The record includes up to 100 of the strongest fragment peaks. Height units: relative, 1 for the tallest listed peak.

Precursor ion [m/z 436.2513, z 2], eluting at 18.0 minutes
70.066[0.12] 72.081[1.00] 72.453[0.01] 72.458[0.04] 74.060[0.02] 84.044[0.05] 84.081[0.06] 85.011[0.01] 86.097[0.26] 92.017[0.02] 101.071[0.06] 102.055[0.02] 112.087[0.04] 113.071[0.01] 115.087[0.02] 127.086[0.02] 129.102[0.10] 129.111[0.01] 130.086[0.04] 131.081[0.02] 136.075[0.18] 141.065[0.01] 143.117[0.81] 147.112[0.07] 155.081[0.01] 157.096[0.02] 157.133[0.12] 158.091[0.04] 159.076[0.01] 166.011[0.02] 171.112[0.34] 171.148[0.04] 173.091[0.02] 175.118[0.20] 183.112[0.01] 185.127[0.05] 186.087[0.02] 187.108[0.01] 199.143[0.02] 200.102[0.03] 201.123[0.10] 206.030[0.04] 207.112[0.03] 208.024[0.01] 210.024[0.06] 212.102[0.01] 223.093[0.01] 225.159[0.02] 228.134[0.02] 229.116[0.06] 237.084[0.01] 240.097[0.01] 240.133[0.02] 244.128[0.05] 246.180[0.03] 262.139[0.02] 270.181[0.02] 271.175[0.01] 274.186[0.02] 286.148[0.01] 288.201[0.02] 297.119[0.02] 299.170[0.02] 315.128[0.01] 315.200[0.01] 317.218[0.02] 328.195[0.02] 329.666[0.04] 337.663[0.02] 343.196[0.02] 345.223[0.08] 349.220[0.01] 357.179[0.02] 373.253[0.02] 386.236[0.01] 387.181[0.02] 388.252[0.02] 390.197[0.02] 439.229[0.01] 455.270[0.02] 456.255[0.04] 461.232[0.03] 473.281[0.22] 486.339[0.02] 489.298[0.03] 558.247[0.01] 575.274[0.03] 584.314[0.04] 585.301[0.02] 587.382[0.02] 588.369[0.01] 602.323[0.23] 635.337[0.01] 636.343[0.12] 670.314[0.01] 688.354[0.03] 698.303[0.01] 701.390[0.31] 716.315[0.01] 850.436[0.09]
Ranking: {"AVVEQGLR": "99%"}
Modified residues: none
Theoretical neutral mass: 870.4923 Da
Precursor error: -4.9 ppm
Species: Nitrospira moscoviensis
Precursor neutral mass: 870.488 Da
Residues whose order the peaks leave open: A1-V2
Peak annotations: [(72.081, "V immonium"), (143.117, "a2"), (171.112, "b2"), (701.390, "y6"), (86.097, "L/I immonium"), (602.323, "y5"), (473.281, "y4"), (175.118, "y1"), (201.123, "internal-VE-CO"), (345.223, "y3"), (229.116, "internal-VE"), (101.071, "Q immonium"), (84.044, "E-H2O immonium"), (456.255, "y4-NH3"), (584.314, "y5-H2O"), (158.091, "y1-NH3"), (171.148, "internal-VV-CO"), (112.087, "R-NH3 immonium"), (328.195, "y3-NH3"), (455.270, "y4-H2O"), (270.181, "b3"), (288.201, "y2"), (199.143, "internal-VV"), (186.087, "internal-QG"), (299.170, "internal-QGL"), (585.301, "y5-NH3"), (297.119, "internal-EQG-H2O"), (102.055, "E immonium"), (271.175, "y2-NH3"), (315.128, "internal-EQG")]

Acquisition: Sample species: Nitrospira moscoviensis. Sample details: run type: fraction series; strain: M-1; genome: NZ_CP011801.1; material: cells; medium: NOB mineral salts medium with nitrite; setting: membrane bioreactor, steady state; extract: soluble protein fraction, high pH reversed-phase fractionated; fraction: high pH fraction 2. Digestion protease: trypsin. Which instrument? Q Exactive.